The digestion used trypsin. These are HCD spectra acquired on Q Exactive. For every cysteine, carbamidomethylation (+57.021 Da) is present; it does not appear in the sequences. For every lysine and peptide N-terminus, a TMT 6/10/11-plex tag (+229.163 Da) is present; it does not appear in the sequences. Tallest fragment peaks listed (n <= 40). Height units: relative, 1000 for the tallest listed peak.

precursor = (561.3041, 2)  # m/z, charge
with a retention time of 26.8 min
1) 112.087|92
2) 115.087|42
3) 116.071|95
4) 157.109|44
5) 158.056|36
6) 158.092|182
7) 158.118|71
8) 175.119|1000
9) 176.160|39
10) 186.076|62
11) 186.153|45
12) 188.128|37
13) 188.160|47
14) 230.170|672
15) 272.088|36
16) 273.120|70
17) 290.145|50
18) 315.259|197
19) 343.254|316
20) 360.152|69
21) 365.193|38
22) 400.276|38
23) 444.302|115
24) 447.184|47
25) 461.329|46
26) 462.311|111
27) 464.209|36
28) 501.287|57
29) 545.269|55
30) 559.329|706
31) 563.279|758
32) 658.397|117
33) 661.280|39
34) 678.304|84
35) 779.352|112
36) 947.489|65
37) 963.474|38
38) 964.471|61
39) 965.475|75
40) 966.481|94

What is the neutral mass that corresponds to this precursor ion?
First m/z − 1.00728, then × 2: 1120.594 Da.

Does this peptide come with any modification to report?
None.

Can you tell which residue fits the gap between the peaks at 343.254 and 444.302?
gap=101.048; residue=threonine (T); residue mass=101.048

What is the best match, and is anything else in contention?
ITDVSSDR (near certain, 99%)

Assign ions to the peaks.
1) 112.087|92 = imm. R-NH3
2) 115.087|42 = ?
3) 116.071|95 = ?
4) 157.109|44 = y1-H2O
5) 158.056|36 = ?
6) 158.092|182 = y1-NH3
7) 158.118|71 = ?
8) 175.119|1000 = y1
9) 176.160|39 = ?
10) 186.076|62 = ?
11) 186.153|45 = ?
12) 188.128|37 = ?
13) 188.160|47 = ?
14) 230.170|672 = tag ion
15) 272.088|36 = ?
16) 273.120|70 = y2-NH3
17) 290.145|50 = y2
18) 315.259|197 = a1
19) 343.254|316 = b1
20) 360.152|69 = y3-NH3
21) 365.193|38 = ?
22) 400.276|38 = ?
23) 444.302|115 = b2
24) 447.184|47 = y4-NH3
25) 461.329|46 = ?
26) 462.311|111 = ?
27) 464.209|36 = y4
28) 501.287|57 = ?
29) 545.269|55 = y5-H2O
30) 559.329|706 = b3
31) 563.279|758 = y5
32) 658.397|117 = b4
33) 661.280|39 = y6-NH3
34) 678.304|84 = y6
35) 779.352|112 = y7
36) 947.489|65 = b7
37) 963.474|38 = ?
38) 964.471|61 = ?
39) 965.475|75 = ?
40) 966.481|94 = ?

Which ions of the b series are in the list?
b1, b2, b3, b4 and b7.

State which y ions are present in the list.
y1, y2, y4, y5, y6 and y7.

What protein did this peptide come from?
Titin (Ttn, A2ASS6), residues 20094 to 20101.